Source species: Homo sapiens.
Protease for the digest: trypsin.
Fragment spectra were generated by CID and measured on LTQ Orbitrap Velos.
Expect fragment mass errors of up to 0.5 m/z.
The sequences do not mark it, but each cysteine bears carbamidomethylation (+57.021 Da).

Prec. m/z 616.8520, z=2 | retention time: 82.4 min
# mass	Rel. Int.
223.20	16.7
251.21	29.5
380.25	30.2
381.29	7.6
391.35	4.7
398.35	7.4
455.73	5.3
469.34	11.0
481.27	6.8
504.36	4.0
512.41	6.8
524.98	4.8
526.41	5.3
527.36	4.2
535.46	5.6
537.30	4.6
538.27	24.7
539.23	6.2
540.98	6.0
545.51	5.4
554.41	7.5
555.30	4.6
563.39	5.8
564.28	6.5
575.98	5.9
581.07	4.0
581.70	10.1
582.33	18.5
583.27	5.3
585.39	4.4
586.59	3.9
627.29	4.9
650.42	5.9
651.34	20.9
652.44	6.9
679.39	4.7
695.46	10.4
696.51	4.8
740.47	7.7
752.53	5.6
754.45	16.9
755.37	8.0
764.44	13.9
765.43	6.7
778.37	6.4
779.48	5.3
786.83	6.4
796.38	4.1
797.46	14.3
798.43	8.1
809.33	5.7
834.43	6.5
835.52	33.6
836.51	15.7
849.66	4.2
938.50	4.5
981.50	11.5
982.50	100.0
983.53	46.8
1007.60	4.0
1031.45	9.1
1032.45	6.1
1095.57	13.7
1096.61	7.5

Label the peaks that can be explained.
y5+ 481.27
y6+ 538.27
y7+ 651.34
y8+ 764.44
y9+ 835.52
y10+ 982.50
y11+ 1095.57
b2+ 251.21
b3+ 398.35
b4+ 469.34
b5+ 582.33
b6+ 695.46
b7+ 752.53
b3-H2O+ 380.25
b5-H2O+ 564.28
b10-H2O+ 1007.60
a2+ 223.20
a5+ 554.41
b3-H2O+ isotope 381.29
y6+ isotope 539.23
b5+ isotope 583.27
y7+ isotope 652.44
b6+ isotope 696.51
y8+ isotope 765.43
y9+ isotope 836.51
y10+ isotope 983.53
y11+ isotope 1096.61

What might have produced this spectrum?
1. HLFAILGGSEGK(+4.03) - firm